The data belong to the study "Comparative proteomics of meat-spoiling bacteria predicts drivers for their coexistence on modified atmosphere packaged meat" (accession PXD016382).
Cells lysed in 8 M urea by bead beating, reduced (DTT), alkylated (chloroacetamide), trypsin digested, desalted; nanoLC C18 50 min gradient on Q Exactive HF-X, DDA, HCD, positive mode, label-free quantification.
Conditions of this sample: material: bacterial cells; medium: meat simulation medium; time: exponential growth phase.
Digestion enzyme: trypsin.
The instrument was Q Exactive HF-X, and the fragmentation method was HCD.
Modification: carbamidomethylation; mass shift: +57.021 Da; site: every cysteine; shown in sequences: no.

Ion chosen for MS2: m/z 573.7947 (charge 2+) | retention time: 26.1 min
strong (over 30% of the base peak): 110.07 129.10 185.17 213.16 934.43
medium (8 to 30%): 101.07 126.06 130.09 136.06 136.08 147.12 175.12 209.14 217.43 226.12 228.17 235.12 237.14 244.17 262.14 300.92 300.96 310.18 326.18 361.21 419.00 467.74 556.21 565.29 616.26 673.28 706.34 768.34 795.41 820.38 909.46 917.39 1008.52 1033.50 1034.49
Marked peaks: 185.17 -> a2 | 213.16 -> b2 | 262.14 -> y2 | 310.18 -> b3-NH3 | 361.21 -> y3 | 706.34 -> y6 | 820.38 -> y7 | 934.43 -> y8 | 1033.50 -> y9 | 1034.49 -> y9 isotope
Sequences that fit:
1. IVNNESEVKD, firm
PTMs: none
Elemental formula: C47H79N13O20
Explained intensity: 36%
Bonds covered: 6 of 9
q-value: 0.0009
Measured neutral mass: 1145.575 Da
Order taken from the database: E5-E7, K9-D10